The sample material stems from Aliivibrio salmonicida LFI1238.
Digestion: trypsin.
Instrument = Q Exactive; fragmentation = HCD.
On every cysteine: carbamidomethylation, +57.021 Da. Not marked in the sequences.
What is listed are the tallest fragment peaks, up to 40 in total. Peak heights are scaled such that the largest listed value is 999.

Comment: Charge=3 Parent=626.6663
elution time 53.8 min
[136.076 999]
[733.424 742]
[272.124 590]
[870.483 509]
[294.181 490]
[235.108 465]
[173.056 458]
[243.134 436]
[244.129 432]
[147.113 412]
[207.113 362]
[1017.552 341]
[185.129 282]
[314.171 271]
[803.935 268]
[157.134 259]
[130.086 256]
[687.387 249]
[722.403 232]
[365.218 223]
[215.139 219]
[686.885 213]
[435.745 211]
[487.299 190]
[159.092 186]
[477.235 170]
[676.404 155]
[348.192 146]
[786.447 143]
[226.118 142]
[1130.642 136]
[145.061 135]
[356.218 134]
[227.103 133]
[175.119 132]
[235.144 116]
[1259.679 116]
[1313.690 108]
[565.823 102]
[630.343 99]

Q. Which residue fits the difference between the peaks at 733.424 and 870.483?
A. Spacing 137.059 -> histidine (H), residue mass 137.059.

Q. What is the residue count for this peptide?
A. Its length is 17 residues.

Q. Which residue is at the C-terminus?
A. Lysine (K).

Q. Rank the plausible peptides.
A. DGVYALELFHGPTLAFK [very strong]

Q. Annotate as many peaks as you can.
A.
ion	m/z
y1-NH3	130.086
imm(Y)	136.076
a2	145.061
y1	147.113
internal AL-CO	157.134
b2	173.056
internal AL	185.129
internal YA-CO	207.113
internal TL	215.139
internal YA	235.108
internal LE	243.134
a3	244.129
b3	272.124
y2	294.181
internal ALE	314.171
y3-NH3	348.192
internal LEL	356.218
y3	365.218
y8++	435.745
internal YALE	477.235
y10++	565.823
y11++	630.343
y6	676.404
y12++	686.885
y12++ iso1	687.387
y13++	722.403
y7	733.424
y14++	803.935
y8	870.483
y9	1017.552
y10	1130.642
y11	1259.679

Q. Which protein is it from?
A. Threonine synthase (thrC, B6EKY6), residues 89 to 105.

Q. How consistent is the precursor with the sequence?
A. The deviation from the calculated m/z of 626.6647 is +2.5 ppm.

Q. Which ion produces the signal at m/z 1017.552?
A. The peak at m/z 1017.552 is the ion y9, which here means the last 9 residues (FHGPTLAFK), charge 1+.

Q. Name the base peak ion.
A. For m/z 136.076, the assignment is imm(Y): the immonium ion of tyrosine.